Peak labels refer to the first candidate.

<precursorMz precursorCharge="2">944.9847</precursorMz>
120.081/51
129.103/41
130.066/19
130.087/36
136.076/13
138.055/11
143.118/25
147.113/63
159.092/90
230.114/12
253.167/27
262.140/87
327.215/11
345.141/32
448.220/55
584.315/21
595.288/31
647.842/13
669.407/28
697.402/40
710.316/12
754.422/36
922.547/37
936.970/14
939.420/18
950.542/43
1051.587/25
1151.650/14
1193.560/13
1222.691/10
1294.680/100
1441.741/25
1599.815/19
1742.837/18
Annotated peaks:
147.113 y1 +K
262.140 y2 +D
448.220 y3 +W
595.288 y4 +F
710.316 y5 +D
939.420 y7 +TQ
584.315 b4
697.402 b5 +L
754.422 b6 +G
950.542 b8 +PV
1051.587 b9 +T
1294.680 b11 +QD
647.842 b11(2+)
1441.741 b12 +F
129.103 y1-H2O
130.087 y1-NH3
253.167 b2-NH3
669.407 a5
922.547 a8
230.114 internal-TQ
345.141 internal-TQD
120.081 F immonium
159.092 W immonium
Top hit: LRE(+57.02)QLGPVTQDFWDK (doubtful, 30%) / (+57.02)-LREQLGPVTQDFWDK (doubtful, 25%)
Measured neutral mass: 1887.955 Da

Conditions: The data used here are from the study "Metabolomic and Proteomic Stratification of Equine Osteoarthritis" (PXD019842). Sample from Equus caballus. The peptides come from proteins digested with trypsin. MS used: Q Exactive.